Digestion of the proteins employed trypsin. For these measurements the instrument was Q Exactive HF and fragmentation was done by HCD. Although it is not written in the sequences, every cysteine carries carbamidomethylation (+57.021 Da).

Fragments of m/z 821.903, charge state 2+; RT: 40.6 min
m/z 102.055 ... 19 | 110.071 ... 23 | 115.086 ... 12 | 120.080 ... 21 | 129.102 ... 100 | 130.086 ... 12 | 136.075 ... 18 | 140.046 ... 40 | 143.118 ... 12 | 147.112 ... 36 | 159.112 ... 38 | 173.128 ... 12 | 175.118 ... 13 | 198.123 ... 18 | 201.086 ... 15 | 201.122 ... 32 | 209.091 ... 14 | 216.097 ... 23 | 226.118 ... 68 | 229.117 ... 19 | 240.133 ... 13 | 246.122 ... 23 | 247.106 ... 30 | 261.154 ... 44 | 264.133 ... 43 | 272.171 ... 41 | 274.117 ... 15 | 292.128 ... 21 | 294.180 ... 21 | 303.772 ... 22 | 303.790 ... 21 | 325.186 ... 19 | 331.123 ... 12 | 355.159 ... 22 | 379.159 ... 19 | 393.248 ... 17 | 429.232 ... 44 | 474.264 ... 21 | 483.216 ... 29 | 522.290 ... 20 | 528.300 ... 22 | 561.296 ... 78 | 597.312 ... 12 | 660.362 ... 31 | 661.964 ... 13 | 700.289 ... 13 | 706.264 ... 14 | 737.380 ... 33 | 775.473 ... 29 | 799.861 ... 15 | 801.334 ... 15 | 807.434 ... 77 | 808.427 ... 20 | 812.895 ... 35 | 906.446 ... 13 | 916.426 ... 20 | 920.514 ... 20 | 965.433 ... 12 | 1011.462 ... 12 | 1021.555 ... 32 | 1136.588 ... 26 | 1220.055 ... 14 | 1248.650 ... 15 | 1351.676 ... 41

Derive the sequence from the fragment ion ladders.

With m/z 821.903 and charge 2+, the precursor has a neutral mass of 1641.791 Da.

Start at 19.018 (water plus a proton) and follow the y series from the C-terminus:
y1 147.112: +128.094 = K
y2 261.154: +114.042 = N
y4 474.264: +213.110 = a gap (could be G + R, or N + V, in either order)
y5 561.296: +87.032 = S
y6 660.362: +99.066 = V
y7 807.434: +147.072 = F
y8 920.514: +113.080 = L/I
y9 1021.555: +101.041 = T
y10 1136.588: +115.033 = D
y12 1351.676: +215.088 = a gap (could be N + T, or Q + S, in either order)
The last y ion falls 291.12 short of MH+, which corresponds to a gap (could be Q + Y, in either order)

Reading the b ions from the N-terminus, with a proton (1.007) as the start:
b2 292.128: +291.121 = a gap (could be Q + Y, in either order)
b3 379.159: +87.031 = S

The complement of y 1136.588 lies 128.06 from b 379.159: Q

Combined: {291.121}SQDTLFVS{213.110}NK. These steps give only the mass of each gap. I and L are not distinguished.

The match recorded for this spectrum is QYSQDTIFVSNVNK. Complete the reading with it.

291.121 Da is QY, whose residues add up to 291.122.
213.110 Da is NV, whose residues add up to 213.111.
Calculated mass 1641.800 Da; observed 1641.791 Da.

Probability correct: 0.99
Peak identities: 147.112: y1 | 261.154: y2 | 474.264: y4 | 561.296: y5 | 660.362: y6 | 807.434: y7 | 920.514: y8 | 1021.555: y9 | 1136.588: y10 | 1351.676: y12 | 292.128: b2 | 379.159: b3 | 129.102: y1-H2O | 130.086: y1-NH3 | 274.117: b2-H2O | 706.264: b6-NH3 | 965.433: b8-H2O | 264.133: a2 | 812.895: p-H2O++ | 331.123: SQD internal | 120.080: imm F | 136.075: imm Y